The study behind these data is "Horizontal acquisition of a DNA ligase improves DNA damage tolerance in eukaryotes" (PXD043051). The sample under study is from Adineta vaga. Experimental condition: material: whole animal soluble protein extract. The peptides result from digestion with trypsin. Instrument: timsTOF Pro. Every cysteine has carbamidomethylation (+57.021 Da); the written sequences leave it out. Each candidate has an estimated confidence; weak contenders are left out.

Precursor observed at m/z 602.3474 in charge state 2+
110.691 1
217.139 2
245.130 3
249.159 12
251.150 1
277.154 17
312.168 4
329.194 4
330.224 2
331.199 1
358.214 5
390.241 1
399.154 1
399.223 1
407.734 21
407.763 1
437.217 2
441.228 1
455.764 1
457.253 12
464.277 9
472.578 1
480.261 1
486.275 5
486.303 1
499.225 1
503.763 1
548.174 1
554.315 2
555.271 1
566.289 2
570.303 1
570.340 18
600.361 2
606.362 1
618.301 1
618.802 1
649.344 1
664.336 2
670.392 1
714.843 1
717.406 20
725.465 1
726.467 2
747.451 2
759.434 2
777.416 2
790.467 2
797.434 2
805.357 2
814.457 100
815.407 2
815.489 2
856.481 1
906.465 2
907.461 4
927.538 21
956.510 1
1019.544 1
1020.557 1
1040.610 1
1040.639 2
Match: YLLPFLQPGR (possible, 50%); or YILPFLQPGR (possible, 50%)
Observed mass: 1202.680 Da
Matched peaks for the leading candidate: y3 (329.194), y4 (457.253), y5 (570.340), y6 (717.406), y7 (814.457), y7^2+ (407.734), y8 (927.538), y8^2+ (464.277), y9 (1040.639), b2 (277.154), b3 (390.241), b6 (747.451), y3-17 (312.168), y7-17 (797.434), y7-17^2+ (399.223), y8-17^2+ (455.764), a2 (249.159), int PF (245.130), int LPF (358.214), int PFLQ (486.275)